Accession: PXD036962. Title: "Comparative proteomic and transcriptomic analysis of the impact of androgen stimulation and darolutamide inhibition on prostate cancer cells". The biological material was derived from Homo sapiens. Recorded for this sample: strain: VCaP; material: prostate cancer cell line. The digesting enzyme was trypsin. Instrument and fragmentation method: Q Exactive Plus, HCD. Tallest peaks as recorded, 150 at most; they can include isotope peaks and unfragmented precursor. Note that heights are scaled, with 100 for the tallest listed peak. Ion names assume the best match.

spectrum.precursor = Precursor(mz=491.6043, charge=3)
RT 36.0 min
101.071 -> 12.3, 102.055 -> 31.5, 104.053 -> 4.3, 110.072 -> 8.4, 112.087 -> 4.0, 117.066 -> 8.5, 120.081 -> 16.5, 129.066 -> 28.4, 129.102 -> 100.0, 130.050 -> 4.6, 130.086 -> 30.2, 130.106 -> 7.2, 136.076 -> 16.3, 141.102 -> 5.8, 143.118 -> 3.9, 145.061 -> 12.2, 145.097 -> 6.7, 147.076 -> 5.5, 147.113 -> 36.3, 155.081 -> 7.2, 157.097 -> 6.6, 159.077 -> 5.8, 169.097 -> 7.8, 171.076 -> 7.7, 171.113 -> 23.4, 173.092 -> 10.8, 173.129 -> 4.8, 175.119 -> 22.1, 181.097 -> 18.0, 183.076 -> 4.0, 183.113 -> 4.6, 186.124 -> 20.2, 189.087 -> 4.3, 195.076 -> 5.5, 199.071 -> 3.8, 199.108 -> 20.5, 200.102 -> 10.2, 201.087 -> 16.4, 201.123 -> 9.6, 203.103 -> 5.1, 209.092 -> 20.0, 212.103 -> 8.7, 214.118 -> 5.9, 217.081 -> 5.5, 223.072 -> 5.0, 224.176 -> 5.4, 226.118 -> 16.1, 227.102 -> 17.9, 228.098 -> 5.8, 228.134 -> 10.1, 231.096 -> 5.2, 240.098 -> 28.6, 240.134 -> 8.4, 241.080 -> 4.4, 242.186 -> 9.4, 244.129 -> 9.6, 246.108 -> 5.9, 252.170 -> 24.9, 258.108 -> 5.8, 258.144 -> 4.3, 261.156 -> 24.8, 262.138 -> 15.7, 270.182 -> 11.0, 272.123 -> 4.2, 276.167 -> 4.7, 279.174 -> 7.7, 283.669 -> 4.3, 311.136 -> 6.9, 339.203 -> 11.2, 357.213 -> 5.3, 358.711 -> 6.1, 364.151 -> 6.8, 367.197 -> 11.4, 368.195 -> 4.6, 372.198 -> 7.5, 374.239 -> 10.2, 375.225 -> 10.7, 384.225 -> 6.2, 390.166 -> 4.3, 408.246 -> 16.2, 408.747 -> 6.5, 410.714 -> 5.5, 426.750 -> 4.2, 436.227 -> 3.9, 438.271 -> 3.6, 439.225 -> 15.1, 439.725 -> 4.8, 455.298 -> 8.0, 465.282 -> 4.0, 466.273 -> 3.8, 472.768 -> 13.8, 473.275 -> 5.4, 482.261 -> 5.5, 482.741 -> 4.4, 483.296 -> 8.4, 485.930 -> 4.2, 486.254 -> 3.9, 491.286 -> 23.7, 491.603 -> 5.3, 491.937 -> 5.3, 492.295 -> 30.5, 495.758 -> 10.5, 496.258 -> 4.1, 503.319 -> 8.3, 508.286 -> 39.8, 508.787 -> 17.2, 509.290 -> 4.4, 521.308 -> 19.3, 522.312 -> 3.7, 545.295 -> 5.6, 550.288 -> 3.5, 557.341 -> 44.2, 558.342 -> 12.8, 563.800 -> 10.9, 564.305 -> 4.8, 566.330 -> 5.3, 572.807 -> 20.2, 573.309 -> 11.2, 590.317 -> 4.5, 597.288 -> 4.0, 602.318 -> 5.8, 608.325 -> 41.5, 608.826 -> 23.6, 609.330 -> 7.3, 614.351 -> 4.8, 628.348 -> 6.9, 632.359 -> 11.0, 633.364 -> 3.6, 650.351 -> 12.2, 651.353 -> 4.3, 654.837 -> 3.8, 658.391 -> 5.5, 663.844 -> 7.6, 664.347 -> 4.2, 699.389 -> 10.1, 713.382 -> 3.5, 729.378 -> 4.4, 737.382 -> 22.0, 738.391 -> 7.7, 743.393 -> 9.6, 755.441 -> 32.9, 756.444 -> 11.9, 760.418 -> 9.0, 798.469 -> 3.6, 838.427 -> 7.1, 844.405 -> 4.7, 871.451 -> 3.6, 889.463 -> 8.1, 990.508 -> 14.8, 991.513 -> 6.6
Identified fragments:
- 147.113: y1
- 262.138: y2
- 375.225: y3
- 503.319: y4
- 632.359: y5
- 760.418: y6
- 889.463: y7
- 990.508: y8
- 495.758: y8++
- 545.295: y9++
- 602.318: y10++
- 157.097: b1
- 270.182: b2
- 384.225: b3
- 483.296: b4
- 713.382: b6
- 663.844: b11++
- 130.086: y1-NH3
- 244.129: y2-H2O
- 357.213: y3-H2O
- 614.351: y5-H2O
- 743.393: y6-NH3
- 372.198: y6-NH3++
- 871.451: y7-H2O
- 436.227: y7-H2O++
- 650.351: y11-NH3++
- 252.170: b2-H2O
- 367.197: b3-NH3
- 465.282: b4-H2O
- 466.273: b4-NH3
- 566.330: b5-H2O
- 283.669: b5-H2O++
- 654.837: b11-H2O++
- 129.102: a1
- 242.186: a2
- 455.298: a4
- 485.930: prec-NH3+++
- 491.603: prec+++
- 486.254: internal EKID
- 101.071: Imm-Q
- 102.055: Imm-E
- 130.106: a1 13C
- 491.937: prec+++ 13C
- 496.258: y8++ 13C
- 633.364: y5 13C
- 664.347: b11++ 13C
- 991.513: y8 13C
Candidates:
1) [Formyl]-KLNVTEQEKIDK 0.85
Elemental formula: C63H109N17O23 | Mass error: +1.9 ppm | Backbone bonds with an ion: 11 of 11 | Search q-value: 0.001 | From protein: Alpha-enolase (ENO1, P06733) | Measured neutral mass: 1471.791 Da